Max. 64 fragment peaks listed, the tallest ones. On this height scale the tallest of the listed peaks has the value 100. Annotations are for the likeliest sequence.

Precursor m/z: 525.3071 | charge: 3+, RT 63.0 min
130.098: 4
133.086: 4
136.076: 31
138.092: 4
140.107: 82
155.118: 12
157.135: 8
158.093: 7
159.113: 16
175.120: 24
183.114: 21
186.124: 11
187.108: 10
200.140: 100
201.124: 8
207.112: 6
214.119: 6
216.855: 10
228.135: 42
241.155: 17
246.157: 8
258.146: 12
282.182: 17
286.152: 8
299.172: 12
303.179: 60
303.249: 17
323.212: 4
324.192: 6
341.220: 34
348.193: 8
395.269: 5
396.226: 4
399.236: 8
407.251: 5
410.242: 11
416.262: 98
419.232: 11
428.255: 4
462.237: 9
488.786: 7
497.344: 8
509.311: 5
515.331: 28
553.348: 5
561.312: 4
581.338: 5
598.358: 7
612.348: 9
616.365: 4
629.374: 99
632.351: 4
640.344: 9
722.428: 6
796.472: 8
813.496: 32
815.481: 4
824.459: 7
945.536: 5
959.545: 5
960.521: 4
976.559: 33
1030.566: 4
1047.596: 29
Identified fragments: 175.120 = y1; 246.157 = y2; 303.179 = y3; 416.262 = y4; 515.331 = y5; 629.374 = y6; 813.496 = y7; 407.251 = y7++; 976.559 = y8; 488.786 = y8++; 1047.596 = y9; 228.135 = b2; 341.220 = b3; 428.255 = b4; 598.358 = b6; 945.536 = b8; 158.093 = y1-NH3; 286.152 = y3-NH3; 399.236 = y4-NH3; 612.348 = y6-NH3; 796.472 = y7-NH3; 1030.566 = y9-NH3; 323.212 = b3-H2O; 324.192 = b3-NH3; 410.242 = b4-H2O; 509.311 = b5-H2O; 200.140 = a2; 159.113 = SV-CO internal; 183.114 = LS-H2O internal; 186.124 = NV-CO internal; 187.108 = SV internal; 201.124 = LS internal; 214.119 = NV internal; 258.146 = SVA internal; 299.172 = K[Propionyl]N internal; 348.193 = YK[Propionyl] internal; 419.232 = AYK[Propionyl] internal; 462.237 = YK[Propionyl]N internal; 136.076 = immonium Y
Rank 1: NLLSVAYK[Propionyl]NVIGAR - highly likely
Modified residues: propionylation on K8; Calculated monoisotopic mass: 1572.8988 Da; Share of listed intensity explained: 77%; Cleavages seen: 12 of 13; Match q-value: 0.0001; Protein's organism: Homo sapiens; Measured neutral mass: 1572.899 Da; Residues whose order the peaks leave open: N1-L2

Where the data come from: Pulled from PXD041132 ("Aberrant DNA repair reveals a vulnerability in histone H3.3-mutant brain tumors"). The origin of the sample is Homo sapiens. The sample: strain: U2OS; material: cells (histone gel bands from total extract). Proteins were digested with trypsin. Instrument and fragmentation method: Q Exactive HF, HCD.